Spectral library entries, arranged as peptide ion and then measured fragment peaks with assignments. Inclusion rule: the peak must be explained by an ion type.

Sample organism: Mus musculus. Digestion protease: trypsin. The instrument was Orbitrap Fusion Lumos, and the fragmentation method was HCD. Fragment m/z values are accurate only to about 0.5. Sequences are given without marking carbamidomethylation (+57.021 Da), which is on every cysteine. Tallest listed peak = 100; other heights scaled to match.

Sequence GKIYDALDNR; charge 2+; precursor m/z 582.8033
136.1 15 immonium Y
169.1 7 b2-NH3
175.1 8 y1
186.1 61 b2
281.2 20 b3-H2O
289.1 36 y2
299.2 26 b3
404.2 8 y3
434.3 8 a4
462.4 9 b4
517.2 9 y4
554.2 6 y9^2
559.2 10 b5-H2O
573.8 11 precursor-H2O^2
577.1 21 b5
588.2 33 y5
589.4 11 y5 isotope
703.3 39 y6
704.3 12 y6 isotope
866.3 100 y7
867.3 40 y7 isotope
876.4 7 b8
979.4 40 y8
980.4 18 y8 isotope
Estimated probability: 99%

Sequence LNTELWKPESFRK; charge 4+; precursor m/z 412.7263
120.1 33 immonium F
129.1 44 y1-H2O
147.1 19 y1
159.1 25 immonium W
298.2 18 y7^3
370.3 27 b6-H2O^2
382.4 38 y6^2
446.4 35 y7^2
512.3 31 y12^3
537.2 14 y4
539.3 25 y8^2
660.5 23 y10^2
763.3 100 y6
764.3 50 y6 isotope
Estimated probability: 98%

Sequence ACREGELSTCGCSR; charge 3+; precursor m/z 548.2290
175.1 27 y1
320.2 22 y5^2
352.2 14 b6^2
370.8 17 y6^2
452.4 14 b8^2
479.2 87 y4
480.2 19 y4 isotope
542.4 14 precursor-H2O^3
639.2 97 y5
640.2 25 y5 isotope
703.2 100 b6
704.2 36 b6 isotope
740.2 66 y6
741.2 22 y6 isotope
816.3 50 b7
817.3 19 b7 isotope
827.3 57 y7
828.3 31 y7 isotope
903.3 20 b8
Estimated probability: 99%

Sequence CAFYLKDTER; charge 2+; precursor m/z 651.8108
120.1 24 immonium F
175.2 68 y1
204.1 70 a2
232.1 100 b2
379.1 92 b3
405.2 46 y3
520.2 48 y4
536.3 66 y8^2
542.2 30 b4
571.9 31 y9^2
642.5 51 precursor-H2O^2
648.2 76 y5
761.4 80 y6
762.3 31 y6 isotope
924.4 85 y7
925.4 52 y7 isotope
Estimated probability: 99%

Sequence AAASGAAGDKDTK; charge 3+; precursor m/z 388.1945
115.2 100 a2
129.1 92 y1-H2O
143.1 74 b2
147.1 44 y1
214.2 16 b3
248.2 79 y2
327.6 18 b9-H2O^2
367.8 22 y7^2
403.3 13 y8^2
431.9 28 y9^2
475.4 33 y10^2
491.2 18 y4
646.3 18 y6-NH3
663.3 45 y6
664.3 19 y6 isotope
734.3 53 y7
735.3 20 y7 isotope
805.4 14 y8
862.4 24 y9
863.3 17 y9 isotope
Estimated probability: 99%